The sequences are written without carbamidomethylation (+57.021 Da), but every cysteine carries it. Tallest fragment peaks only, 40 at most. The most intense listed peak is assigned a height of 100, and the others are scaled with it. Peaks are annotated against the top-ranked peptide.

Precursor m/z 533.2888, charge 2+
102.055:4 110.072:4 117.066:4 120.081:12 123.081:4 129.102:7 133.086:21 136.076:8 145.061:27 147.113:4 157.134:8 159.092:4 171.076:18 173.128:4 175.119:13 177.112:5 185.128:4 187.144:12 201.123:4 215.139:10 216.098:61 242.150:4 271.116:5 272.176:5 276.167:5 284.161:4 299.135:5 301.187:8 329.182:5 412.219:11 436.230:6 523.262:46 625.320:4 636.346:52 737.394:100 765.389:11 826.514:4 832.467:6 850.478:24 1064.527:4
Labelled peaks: 175.119 (y1 +R) | 436.230 (y3 +NF) | 523.262 (y4 +S) | 636.346 (y5 +I) | 737.394 (y6 +T) | 850.478 (y7 +L) | 145.061 (b2 +SG) | 216.098 (b3 +A) | 329.182 (b4 +L) | 832.467 (y7-H2O) | 412.219 (b5-H2O) | 117.066 (a2) | 301.187 (a4) | 157.134 (int. AL-CO) | 173.128 (int. IS-CO) | 185.128 (int. AL) | 187.144 (int. LT-CO) | 201.123 (int. IS) | 215.139 (int. LT) | 242.150 (int. GAL) | 120.081 (imm. F)
Candidate: SGALTISNFR
Probability: 99%
Monoisotopic mass: 1064.5615 Da; Intensity explained: 77%; Backbone bonds with an ion: 7 of 9; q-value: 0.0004; Measured neutral mass: 1064.563 Da; Order taken from the database: S1-G2, N8-F9

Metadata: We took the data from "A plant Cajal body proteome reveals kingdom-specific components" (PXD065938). The sample comes from Nicotiana benthamiana. Sample conditions: material: leaf; extract: streptavidin-enriched biotinylated proteins; treatment: biotin labelling; method: Q Exactive HF, top7; pooled peak list. The protease used was trypsin. These are deconvoluted peaks, so an ion of higher charge, the precursor included, can appear at its 1+ m/z.